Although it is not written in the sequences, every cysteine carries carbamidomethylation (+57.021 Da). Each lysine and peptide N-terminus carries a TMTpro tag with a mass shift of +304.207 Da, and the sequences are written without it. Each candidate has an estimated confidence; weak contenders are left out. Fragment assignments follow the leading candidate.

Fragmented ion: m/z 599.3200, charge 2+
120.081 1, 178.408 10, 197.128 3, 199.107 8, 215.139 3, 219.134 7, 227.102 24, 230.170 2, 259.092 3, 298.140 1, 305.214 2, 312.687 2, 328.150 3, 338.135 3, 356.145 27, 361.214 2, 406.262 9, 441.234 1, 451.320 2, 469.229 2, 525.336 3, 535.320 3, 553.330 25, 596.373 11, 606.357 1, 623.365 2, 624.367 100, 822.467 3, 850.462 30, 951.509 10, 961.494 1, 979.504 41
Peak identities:
219.13  y2
406.26  b1
553.33  b2
624.37  b3
850.46  b5
979.50  b6
535.32  b2-18
606.36  b3-18
961.49  b6-18
525.34  a2
596.37  a3
822.47  a5
951.51  a6
199.11  int(PE-28)
227.10  int(PE)
259.09  int(EE)
298.14  int(APE)
338.14  int(PEE-18)
356.15  int(PEE)
469.23  int(PEEI)
120.08  Imm-F
305.21  whole tag
Possible identities:
1. TFAPEEIS: confident
Mods: only the fixed ones
Elemental formula: C48[13C]7H85N9[15N]2O18
Calculated mass: 1196.6250 Da
Matched intensity: 92%
Bonds covered: 5 of 7
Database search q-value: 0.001
Protein match: Endoplasmic reticulum chaperone BiP (HSPA5, P11021)
Organism: Homo sapiens
Measured neutral mass: 1196.625 Da
Termini: one end was not made by the enzyme
Order not fixed by the main ion series: P4-E5, I7-S8

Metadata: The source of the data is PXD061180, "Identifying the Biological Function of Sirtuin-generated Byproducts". Source organism: Homo sapiens. Cleaved with trypsin. Instrument: Orbitrap Fusion Lumos (fragmentation by HCD).